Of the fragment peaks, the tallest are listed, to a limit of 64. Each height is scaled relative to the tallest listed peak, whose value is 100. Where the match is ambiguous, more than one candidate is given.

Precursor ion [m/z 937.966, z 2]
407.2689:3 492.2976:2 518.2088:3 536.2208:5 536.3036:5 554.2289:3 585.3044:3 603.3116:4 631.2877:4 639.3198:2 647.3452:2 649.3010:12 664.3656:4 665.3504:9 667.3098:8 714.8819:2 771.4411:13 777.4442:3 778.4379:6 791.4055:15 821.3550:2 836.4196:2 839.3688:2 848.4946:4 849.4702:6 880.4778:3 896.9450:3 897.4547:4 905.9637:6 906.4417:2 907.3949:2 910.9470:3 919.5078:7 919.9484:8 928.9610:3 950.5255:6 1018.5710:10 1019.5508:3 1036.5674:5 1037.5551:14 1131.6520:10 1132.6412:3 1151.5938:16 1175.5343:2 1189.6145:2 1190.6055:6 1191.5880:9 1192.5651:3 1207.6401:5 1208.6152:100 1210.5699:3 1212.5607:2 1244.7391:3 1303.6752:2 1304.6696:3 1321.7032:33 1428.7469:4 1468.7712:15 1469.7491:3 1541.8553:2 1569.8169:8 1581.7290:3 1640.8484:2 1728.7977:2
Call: M[+15.9949]SATFIGNSTAIQ[+0.9840]ELFK - near certain, 99%
Chemical formula: C83H131N19O28S
Share of listed intensity explained: 69%
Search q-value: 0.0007
Residues whose order the peaks leave open: M1-S2
Identified fragments: {"407.27": "y3", "536.22": "b5-H2O", "536.30": "y4", "554.23": "b5", "603.31": "b6-CH4SO", "639.32": "a6", "647.35": "y5-H2O", "649.30": "b6-H2O", "665.35": "y5", "667.31": "b6", "778.44": "y6", "821.36": "b8-NH3", "849.47": "y7", "905.96": "precursor-CH4SO^2+", "907.39": "b9-H2O", "928.96": "precursor-H2O^2+", "950.53": "y8", "1019.55": "y9-H2O", "1037.56": "y9", "1151.59": "y10", "1190.61": "y11-H2O", "1191.59": "y11-NH3", "1192.57": "b12-H2O", "1208.62": "y11", "1210.57": "b12", "1303.68": "y12-H2O", "1304.67": "y12-NH3", "1321.70": "y12", "1468.77": "y13", "1569.82": "y14", "1581.73": "b15", "1640.85": "y15", "1728.80": "b16"}

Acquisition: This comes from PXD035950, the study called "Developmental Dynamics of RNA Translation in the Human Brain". The material is from Homo sapiens. The protease used was trypsin. Instrument = LTQ Orbitrap Velos; fragmentation = CID.